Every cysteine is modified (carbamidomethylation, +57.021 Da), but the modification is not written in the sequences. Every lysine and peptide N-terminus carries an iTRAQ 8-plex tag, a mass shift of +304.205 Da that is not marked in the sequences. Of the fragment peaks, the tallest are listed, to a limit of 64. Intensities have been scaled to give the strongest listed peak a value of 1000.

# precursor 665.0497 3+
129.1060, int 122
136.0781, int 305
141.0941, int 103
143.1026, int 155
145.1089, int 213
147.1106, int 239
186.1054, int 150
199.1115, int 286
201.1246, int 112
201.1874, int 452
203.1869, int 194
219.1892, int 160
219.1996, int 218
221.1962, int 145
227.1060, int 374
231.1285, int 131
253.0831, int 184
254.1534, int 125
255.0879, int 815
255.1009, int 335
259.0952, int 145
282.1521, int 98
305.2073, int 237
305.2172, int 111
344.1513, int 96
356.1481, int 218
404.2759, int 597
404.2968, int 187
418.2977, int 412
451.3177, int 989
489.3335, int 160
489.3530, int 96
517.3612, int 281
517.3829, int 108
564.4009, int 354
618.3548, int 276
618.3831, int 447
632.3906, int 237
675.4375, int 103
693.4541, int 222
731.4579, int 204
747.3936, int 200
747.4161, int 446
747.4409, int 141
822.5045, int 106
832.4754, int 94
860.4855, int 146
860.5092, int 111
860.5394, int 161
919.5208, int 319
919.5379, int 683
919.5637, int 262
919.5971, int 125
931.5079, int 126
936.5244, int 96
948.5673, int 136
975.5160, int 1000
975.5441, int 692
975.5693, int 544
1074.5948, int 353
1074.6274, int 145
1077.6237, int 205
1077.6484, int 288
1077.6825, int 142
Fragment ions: y1 +K 451.3177 | y2 +L 564.4009 | y5 +PEE 919.5379 | b1 +V 404.2759 | b2 +L 517.3612 | b3 +D 632.3906 | b4 +D 747.4161 | b5 +I 860.5092 | b7 +DV 1074.5948 | y3-18 675.4375
Top candidate: VLDDIDVPEELK (almost certain)
Chemical formula: C75[13C]14H149N19[15N]2O29
Monoisotopic mass: 1992.1240 Da
Bonds covered: 8 of 11
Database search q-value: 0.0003
Order not fixed by the main ion series: D6-V7, P8-E10

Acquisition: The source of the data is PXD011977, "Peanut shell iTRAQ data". The sample analysed here came from Arachis hypogaea. Sample details: run type: fraction series; material: shell; extract: high-pH reversed-phase peptide fraction; itraq channels: mixed treatment conditions. The proteins had been digested by trypsin. Instrument of acquisition: TripleTOF 5600.